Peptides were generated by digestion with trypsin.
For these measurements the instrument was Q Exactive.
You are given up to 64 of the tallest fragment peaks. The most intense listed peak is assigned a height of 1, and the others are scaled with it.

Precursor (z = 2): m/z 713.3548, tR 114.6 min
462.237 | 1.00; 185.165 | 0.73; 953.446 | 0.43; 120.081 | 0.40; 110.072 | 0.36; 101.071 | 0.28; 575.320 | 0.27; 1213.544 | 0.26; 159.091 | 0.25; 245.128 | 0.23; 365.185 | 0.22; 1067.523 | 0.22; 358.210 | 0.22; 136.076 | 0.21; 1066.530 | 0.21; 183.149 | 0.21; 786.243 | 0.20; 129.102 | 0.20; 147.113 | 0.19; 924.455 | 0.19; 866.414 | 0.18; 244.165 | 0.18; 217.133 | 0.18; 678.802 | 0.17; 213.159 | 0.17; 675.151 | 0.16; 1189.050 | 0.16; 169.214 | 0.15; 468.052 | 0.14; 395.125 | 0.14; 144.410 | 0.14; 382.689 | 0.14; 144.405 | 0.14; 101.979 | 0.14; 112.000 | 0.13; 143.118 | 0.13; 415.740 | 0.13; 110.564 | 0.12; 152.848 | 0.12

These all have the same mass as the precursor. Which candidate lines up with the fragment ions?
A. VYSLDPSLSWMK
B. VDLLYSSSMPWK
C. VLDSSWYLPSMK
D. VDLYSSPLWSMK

C.

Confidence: almost certain, 99%
Fragment assignments:
129.102  y1-H2O
136.076  immonium Y
147.113  y1
159.091  immonium W
185.165  a2
213.159  b2
365.185  y3
462.237  y4
575.320  y5
924.455  y7
1213.544  y10